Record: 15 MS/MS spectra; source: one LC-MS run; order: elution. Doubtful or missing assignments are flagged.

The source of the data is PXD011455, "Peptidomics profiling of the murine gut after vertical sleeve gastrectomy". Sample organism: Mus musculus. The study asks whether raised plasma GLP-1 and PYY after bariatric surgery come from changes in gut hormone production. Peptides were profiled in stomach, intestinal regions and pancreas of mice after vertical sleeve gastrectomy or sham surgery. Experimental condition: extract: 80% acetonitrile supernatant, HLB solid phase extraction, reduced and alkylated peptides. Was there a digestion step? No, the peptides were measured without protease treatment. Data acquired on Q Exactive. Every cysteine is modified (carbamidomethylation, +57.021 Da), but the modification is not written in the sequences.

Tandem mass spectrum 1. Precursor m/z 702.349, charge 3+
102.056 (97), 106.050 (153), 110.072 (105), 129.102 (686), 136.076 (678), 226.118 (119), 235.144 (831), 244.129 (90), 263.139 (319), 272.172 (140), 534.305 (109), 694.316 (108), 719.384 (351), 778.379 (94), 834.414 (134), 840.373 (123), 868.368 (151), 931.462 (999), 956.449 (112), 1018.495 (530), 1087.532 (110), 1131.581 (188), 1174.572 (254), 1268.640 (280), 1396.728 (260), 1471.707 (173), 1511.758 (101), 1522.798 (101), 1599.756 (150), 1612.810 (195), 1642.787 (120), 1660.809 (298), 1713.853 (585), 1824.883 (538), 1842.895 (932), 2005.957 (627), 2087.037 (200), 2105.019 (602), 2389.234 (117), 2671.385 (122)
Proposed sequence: VYETTDKHLSPDGQYVPR
Probability correct: 0.99
Protein: Anterior gradient protein 2 homolog (Agr2, O88312); Measured neutral mass: 2104.025 Da
Matched peaks:
m/z 272.17: y2
m/z 534.31: y4
m/z 719.38: y6
m/z 834.41: y7
m/z 931.46: y8
m/z 1018.50: y9
m/z 1131.58: y10
m/z 1268.64: y11
m/z 1396.73: y12
m/z 1511.76: y13
m/z 1612.81: y14
m/z 1713.85: y15
m/z 1842.90: y16
m/z 2005.96: y17
m/z 263.14: b2
m/z 1087.53: b9
m/z 1174.57: b10
m/z 1824.88: y16-H2O
m/z 956.45: b8-H2O
m/z 235.14: a2
m/z 2105.02: precursor
m/z 244.13: internal DK
m/z 102.06: imm E
m/z 110.07: imm H
m/z 136.08: imm Y

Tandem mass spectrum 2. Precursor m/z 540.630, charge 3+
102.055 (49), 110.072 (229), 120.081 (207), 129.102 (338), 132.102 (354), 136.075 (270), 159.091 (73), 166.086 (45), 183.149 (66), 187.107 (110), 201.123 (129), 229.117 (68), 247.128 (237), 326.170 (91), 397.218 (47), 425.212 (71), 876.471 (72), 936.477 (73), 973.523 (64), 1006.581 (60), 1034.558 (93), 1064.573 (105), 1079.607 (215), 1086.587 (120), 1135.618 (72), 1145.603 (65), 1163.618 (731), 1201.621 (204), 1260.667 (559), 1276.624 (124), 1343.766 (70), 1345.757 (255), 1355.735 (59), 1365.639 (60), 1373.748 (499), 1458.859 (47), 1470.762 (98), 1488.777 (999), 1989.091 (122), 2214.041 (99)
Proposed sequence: SSLHKDRPIEPLDL
Probability correct: 0.90
Measured neutral mass: 1618.868 Da
Matched peaks:
m/z 132.10: y1
m/z 247.13: y2
m/z 425.21: b4
m/z 1163.62: b10
m/z 1260.67: b11
m/z 1373.75: b12
m/z 1488.78: b13
m/z 229.12: y2-H2O
m/z 1145.60: b10-H2O
m/z 1355.74: b12-H2O
m/z 1470.76: b13-H2O
m/z 397.22: a4
m/z 1135.62: a10
m/z 1345.76: a12
m/z 201.12: internal SL
m/z 326.17: internal PLD
m/z 102.06: imm E
m/z 110.07: imm H

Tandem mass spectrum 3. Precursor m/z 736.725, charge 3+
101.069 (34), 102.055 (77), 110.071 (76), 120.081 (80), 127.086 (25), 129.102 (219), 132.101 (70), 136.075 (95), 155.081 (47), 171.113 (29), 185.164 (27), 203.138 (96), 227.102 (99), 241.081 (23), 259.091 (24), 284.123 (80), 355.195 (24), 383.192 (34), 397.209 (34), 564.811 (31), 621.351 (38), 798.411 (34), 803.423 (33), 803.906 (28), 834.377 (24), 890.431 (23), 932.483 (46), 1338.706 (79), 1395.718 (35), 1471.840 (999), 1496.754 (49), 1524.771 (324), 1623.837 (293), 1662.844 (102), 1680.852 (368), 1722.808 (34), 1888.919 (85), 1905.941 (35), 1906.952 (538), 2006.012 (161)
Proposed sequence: ALKEARVAQGQGEGEVGPEVAL
Probability correct: 0.90
Protein: NADH dehydrogenase [ubiquinone] 1 beta subcomplex subunit 7 (Ndufb7, Q9CR61); Measured neutral mass: 2207.153 Da
Matched peaks:
m/z 132.10: y1
m/z 203.14: y2
m/z 1338.71: b13
m/z 1395.72: b14
m/z 1524.77: b15
m/z 1623.84: b16
m/z 1680.85: b17
m/z 1906.95: b19
m/z 2006.01: b20
m/z 803.42: b16-H2O^2
m/z 803.91: b16-NH3^2
m/z 1662.84: b17-H2O
m/z 127.09: internal GP-CO
m/z 155.08: internal GP
m/z 171.11: internal VA
m/z 227.10: internal PE
m/z 284.12: internal GPE
m/z 383.19: internal EVGP
m/z 397.21: internal PEVA
m/z 101.07: imm Q
m/z 102.06: imm E

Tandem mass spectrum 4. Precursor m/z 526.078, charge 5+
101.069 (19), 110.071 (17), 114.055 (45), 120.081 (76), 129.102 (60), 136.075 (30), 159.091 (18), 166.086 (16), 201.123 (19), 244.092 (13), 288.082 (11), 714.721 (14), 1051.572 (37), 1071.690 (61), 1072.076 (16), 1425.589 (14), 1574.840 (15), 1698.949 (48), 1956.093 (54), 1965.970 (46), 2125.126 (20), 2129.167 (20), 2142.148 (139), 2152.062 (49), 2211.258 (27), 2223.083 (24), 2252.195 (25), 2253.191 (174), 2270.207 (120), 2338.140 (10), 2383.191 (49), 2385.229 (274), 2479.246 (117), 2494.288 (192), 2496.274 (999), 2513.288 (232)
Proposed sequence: [Acetyl]-AQDQGEKENPMRELRIRKLCL
Probability correct: 0.90
Protein: Large ribosomal subunit protein uL5 (Rpl11, Q9CXW4); Measured neutral mass: 2625.354 Da
Matched peaks:
m/z 1698.95: y13
m/z 1956.09: y15
m/z 2142.15: y17
m/z 714.72: y17^3
m/z 2270.21: y18
m/z 2385.23: y19
m/z 2513.29: y20
m/z 114.06: b1
m/z 2125.13: y17-NH3
m/z 2252.20: y18-H2O
m/z 2253.19: y18-NH3
m/z 2496.27: y20-NH3
m/z 244.09: internal QD
m/z 101.07: imm Q

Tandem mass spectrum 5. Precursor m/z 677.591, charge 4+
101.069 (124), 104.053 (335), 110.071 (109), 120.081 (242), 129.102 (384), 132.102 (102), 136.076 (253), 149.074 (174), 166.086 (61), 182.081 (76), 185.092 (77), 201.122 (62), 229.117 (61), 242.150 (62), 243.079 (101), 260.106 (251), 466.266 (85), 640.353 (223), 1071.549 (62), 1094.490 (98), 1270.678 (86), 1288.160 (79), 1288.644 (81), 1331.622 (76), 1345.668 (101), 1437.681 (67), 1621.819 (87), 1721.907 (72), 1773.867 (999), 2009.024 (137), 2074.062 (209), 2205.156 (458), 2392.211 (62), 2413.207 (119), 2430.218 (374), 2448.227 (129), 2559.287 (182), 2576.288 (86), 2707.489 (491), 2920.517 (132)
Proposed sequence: MQQDPVASSHKIDAKTYREYLNL
Probability correct: 0.90
Protein: Glutathione S-transferase omega-1 (Gsto1, O09131); Measured neutral mass: 2706.335 Da
Matched peaks:
m/z 132.10: y1
m/z 1071.55: y8
m/z 1270.68: y10
m/z 2009.02: y17
m/z 2205.16: y19
m/z 2448.23: y21
m/z 260.11: b2
m/z 1437.68: b13
m/z 2576.29: b22
m/z 1288.64: b22^2
m/z 229.12: y2-NH3
m/z 2430.22: y21-H2O
m/z 2559.29: y22-NH3
m/z 243.08: b2-NH3
m/z 101.07: imm Q
m/z 104.05: imm M
m/z 110.07: imm H
m/z 136.08: imm Y

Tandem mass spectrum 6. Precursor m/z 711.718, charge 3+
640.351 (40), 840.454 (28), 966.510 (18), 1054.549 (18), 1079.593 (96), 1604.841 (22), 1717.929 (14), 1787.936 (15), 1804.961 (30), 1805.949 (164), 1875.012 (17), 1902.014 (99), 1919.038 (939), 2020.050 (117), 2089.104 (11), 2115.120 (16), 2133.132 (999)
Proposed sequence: VDPSLTVRADITGRYSNRL
Probability correct: 0.60
Not ruled out: something unlisted, 0.40
Measured neutral mass: 2132.132 Da
Matched peaks:
m/z 966.51: y8
m/z 1079.59: y9
m/z 1919.04: y17
m/z 640.35: y17^3
m/z 1054.55: b10
m/z 1604.84: y14-NH3
m/z 1717.93: y15-NH3
m/z 1804.96: y16-NH3
m/z 1902.01: y17-NH3
m/z 2133.13: precursor

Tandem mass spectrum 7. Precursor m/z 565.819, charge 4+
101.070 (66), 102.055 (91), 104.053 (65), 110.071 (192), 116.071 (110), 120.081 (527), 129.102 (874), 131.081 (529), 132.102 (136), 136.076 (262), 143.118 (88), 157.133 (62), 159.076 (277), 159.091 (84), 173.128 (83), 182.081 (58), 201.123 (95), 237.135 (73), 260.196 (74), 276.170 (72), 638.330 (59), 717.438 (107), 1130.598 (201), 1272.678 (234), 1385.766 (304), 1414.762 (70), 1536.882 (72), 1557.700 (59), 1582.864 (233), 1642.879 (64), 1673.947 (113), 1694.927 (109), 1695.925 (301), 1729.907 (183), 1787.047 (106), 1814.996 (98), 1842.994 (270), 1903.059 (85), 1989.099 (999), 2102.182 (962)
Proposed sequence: SALSDLHAHKLRVDPVNFKL
Probability correct: 0.90
Measured neutral mass: 2259.247 Da
Matched peaks:
m/z 132.10: y1
m/z 260.20: y2
m/z 1536.88: y13
m/z 1673.95: y14
m/z 1787.05: y15
m/z 1989.10: y17
m/z 2102.18: y18
m/z 159.08: b2
m/z 131.08: a2
m/z 173.13: internal LS-CO
m/z 201.12: internal LS
m/z 276.17: internal FK
m/z 110.07: imm H
m/z 120.08: imm F

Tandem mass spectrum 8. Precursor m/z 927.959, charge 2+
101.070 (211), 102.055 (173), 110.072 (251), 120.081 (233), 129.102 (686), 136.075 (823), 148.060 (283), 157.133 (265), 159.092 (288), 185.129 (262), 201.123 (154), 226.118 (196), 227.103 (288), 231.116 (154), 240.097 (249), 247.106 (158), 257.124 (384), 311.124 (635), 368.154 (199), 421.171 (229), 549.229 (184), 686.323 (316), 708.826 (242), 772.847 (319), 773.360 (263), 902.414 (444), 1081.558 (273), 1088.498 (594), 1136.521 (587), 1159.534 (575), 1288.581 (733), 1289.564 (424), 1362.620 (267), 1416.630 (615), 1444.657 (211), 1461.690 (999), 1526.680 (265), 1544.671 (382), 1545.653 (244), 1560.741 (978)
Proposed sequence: NRTGPCPQGPAPEVVIY
Probability correct: 0.90
Protein: Prostaglandin reductase 1 (Ptgr1, Q91YR9); Measured neutral mass: 1853.903 Da
Matched peaks:
m/z 1136.52: b11
m/z 1362.62: b13
m/z 1461.69: b14
m/z 1560.74: b15
m/z 1444.66: b14-NH3
m/z 226.12: internal GPA
m/z 101.07: imm Q
m/z 102.06: imm E
m/z 136.08: imm Y

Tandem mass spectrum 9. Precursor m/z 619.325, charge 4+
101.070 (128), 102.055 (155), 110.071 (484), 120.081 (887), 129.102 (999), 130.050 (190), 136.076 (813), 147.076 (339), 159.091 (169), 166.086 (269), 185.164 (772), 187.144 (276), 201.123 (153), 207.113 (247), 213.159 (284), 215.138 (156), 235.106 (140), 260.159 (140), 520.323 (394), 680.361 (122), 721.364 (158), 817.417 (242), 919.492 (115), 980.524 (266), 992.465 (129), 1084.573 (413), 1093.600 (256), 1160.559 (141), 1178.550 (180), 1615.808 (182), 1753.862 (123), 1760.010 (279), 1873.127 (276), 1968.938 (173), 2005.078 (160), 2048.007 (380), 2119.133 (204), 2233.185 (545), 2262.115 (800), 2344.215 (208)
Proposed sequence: LVTLASHHPADFTPAVHASLDKF
Probability correct: 0.90
Measured neutral mass: 2473.271 Da
Matched peaks:
m/z 166.09: y1
m/z 680.36: y6
m/z 817.42: y7
m/z 1084.57: y10
m/z 1615.81: y15
m/z 2048.01: y19
m/z 2262.12: y21
m/z 213.16: b2
m/z 185.16: a2
m/z 187.14: internal TL-CO
m/z 201.12: internal VT
m/z 215.14: internal TL
m/z 110.07: imm H
m/z 120.08: imm F

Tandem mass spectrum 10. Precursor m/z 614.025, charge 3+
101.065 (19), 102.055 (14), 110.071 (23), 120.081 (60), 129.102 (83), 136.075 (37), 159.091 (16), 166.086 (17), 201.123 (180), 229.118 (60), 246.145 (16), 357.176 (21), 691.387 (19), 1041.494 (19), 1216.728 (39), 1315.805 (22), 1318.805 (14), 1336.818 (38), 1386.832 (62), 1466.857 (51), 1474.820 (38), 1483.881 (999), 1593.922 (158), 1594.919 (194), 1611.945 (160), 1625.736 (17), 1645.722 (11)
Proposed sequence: DIQPAVGRALKAGRLQF
Probability correct: 0.90
Protein: Acylcarnitine hydrolase (Ces2c, Q91WG0); Measured neutral mass: 1839.053 Da
Matched peaks:
m/z 166.09: y1
m/z 691.39: y6
m/z 1216.73: y11
m/z 1315.81: y12
m/z 1386.83: y13
m/z 1483.88: y14
m/z 1611.95: y15
m/z 229.12: b2
m/z 357.18: b3
m/z 1466.86: y14-NH3
m/z 1594.92: y15-NH3
m/z 201.12: a2
m/z 120.08: imm F

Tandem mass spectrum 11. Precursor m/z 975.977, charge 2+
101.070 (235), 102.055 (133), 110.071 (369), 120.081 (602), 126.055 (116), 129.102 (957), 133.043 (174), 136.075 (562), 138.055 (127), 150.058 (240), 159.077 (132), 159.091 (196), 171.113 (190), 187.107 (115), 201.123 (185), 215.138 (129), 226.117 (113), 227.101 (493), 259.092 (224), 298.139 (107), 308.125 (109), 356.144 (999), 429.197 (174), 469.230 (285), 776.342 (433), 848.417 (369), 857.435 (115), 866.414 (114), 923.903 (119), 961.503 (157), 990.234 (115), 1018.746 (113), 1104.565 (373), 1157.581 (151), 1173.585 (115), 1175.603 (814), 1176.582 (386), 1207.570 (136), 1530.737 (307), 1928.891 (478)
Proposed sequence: VDIGGGQTKTFAPEEISAM
Probability correct: 0.90
Protein: Endoplasmic reticulum chaperone BiP (Hspa5, P20029); Measured neutral mass: 1949.939 Da
Matched peaks:
m/z 150.06: y1
m/z 308.13: y3
m/z 776.34: y7
m/z 1104.57: b11
m/z 1175.60: b12
m/z 1530.74: b15
m/z 1157.58: b12-H2O
m/z 187.11: a2
m/z 298.14: internal APE
m/z 356.14: internal PEE
m/z 469.23: internal PEEI
m/z 101.07: imm Q
m/z 102.06: imm E
m/z 120.08: imm F

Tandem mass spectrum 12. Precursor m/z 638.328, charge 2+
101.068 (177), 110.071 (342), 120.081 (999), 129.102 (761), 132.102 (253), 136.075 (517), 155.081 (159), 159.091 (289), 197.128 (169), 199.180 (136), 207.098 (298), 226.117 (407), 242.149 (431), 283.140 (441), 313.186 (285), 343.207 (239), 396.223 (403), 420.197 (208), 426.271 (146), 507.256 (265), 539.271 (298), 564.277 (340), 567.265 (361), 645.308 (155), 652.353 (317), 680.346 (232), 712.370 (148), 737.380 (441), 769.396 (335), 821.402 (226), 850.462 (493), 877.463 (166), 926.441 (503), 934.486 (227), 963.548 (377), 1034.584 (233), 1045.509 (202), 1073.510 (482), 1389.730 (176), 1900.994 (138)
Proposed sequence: [Gln->pyro-Glu]-QLGPQGPQHFIA
Probability correct: 0.90
Protein: Gastrin (Gast, P48757); Measured neutral mass: 1274.641 Da
Matched peaks:
m/z 712.37: y6
m/z 769.40: y7
m/z 507.26: b5
m/z 564.28: b6
m/z 926.44: b9
m/z 1073.51: b10
m/z 197.13: a2
m/z 1045.51: a10
m/z 283.14: internal GPQ
m/z 396.22: internal LGPQ
m/z 420.20: internal GPQH
m/z 645.31: internal PQGPQH
m/z 110.07: imm H
m/z 120.08: imm F

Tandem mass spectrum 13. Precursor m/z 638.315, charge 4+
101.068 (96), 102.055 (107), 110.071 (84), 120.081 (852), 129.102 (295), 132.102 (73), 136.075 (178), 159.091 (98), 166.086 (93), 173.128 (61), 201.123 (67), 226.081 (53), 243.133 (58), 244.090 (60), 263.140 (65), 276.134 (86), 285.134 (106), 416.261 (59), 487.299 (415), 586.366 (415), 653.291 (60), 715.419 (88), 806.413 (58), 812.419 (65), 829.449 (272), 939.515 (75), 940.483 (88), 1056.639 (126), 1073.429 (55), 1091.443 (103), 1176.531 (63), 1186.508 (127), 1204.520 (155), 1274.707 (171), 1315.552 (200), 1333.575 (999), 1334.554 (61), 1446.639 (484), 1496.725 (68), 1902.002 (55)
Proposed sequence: FHMKDDTESLEIFQNEVARQL
Probability correct: 0.99
Protein: Endoplasmic reticulum resident protein 44 (Erp44, Q9D1Q6); Measured neutral mass: 2549.231 Da
Matched peaks:
m/z 132.10: y1
m/z 416.26: y3
m/z 487.30: y4
m/z 586.37: y5
m/z 829.45: y7
m/z 285.13: b2
m/z 1091.44: b9
m/z 1204.52: b10
m/z 1333.58: b11
m/z 1446.64: b12
m/z 243.13: y2-NH3
m/z 812.42: y7-NH3
m/z 940.48: y8-NH3
m/z 1073.43: b9-H2O
m/z 1186.51: b10-H2O
m/z 1315.55: b11-H2O
m/z 1176.53: a10
m/z 173.13: internal SL-CO
m/z 201.12: internal SL
m/z 226.08: internal NE-H2O
m/z 244.09: internal NE
m/z 276.13: internal FQ
m/z 102.06: imm E
m/z 110.07: imm H
m/z 120.08: imm F

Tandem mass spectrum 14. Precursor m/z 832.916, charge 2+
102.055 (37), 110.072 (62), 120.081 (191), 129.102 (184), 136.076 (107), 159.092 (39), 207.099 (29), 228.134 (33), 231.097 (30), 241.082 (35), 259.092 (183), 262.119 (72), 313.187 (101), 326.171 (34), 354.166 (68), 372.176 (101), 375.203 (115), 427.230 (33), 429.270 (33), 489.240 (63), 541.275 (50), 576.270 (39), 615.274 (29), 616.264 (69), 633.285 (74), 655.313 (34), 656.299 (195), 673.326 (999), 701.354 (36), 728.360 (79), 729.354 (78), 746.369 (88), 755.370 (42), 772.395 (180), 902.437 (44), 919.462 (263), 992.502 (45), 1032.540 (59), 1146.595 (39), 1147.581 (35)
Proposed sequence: EEIFNIFVPSKNGGN
Probability correct: 0.99
Protein: Gastrokine-2 (Gkn2, Q9CQS6); Measured neutral mass: 1663.817 Da
Matched peaks:
m/z 489.24: y5
m/z 576.27: y6
m/z 673.33: y7
m/z 772.40: y8
m/z 919.46: y9
m/z 1032.54: y10
m/z 1146.60: y11
m/z 259.09: b2
m/z 372.18: b3
m/z 633.29: b5
m/z 746.37: b6
m/z 992.50: b8
m/z 655.31: y7-H2O
m/z 656.30: y7-NH3
m/z 755.37: y8-NH3
m/z 902.44: y9-NH3
m/z 241.08: b2-H2O
m/z 354.17: b3-H2O
m/z 615.27: b5-H2O
m/z 616.26: b5-NH3
m/z 728.36: b6-H2O
m/z 729.35: b6-NH3
m/z 701.35: b12-NH3^2
m/z 102.06: a1
m/z 231.10: a2
m/z 228.13: internal NI
m/z 262.12: internal FN
m/z 313.19: internal PSK
m/z 375.20: internal IFN
m/z 427.23: internal PSKN
m/z 541.28: internal PSKNGG
m/z 120.08: imm F

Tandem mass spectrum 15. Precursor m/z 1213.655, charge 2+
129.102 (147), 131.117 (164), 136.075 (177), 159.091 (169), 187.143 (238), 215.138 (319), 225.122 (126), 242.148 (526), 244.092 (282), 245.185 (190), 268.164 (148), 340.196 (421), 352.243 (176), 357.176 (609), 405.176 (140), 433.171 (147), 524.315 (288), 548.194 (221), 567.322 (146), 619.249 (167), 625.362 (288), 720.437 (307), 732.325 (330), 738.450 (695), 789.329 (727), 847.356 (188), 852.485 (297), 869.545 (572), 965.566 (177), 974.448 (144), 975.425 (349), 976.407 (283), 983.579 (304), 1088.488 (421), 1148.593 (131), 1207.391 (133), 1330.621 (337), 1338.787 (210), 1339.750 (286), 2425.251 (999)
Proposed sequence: IQDPDGYWIEILNPNKIATII
Probability correct: 0.90
Protein: Lactoylglutathione lyase (Glo1, Q9CPU0); Measured neutral mass: 2425.295 Da
Matched peaks:
m/z 245.19: y2
m/z 869.55: y8
m/z 983.58: y9
m/z 1338.79: y12
m/z 242.15: b2
m/z 357.18: b3
m/z 789.33: b7
m/z 975.43: b8
m/z 1088.49: b9
m/z 1330.62: b11
m/z 965.57: y9-H2O
m/z 1148.59: y20-NH3^2
m/z 225.12: b2-NH3
m/z 187.14: internal TI-CO
m/z 215.14: internal TI
m/z 244.09: internal QD
m/z 340.20: internal PNK
m/z 433.17: internal PDGY
m/z 524.32: internal PNKIA
m/z 619.25: internal PDGYW
m/z 625.36: internal PNKIAT
m/z 732.33: internal PDGYWI
m/z 136.08: imm Y
m/z 159.09: imm W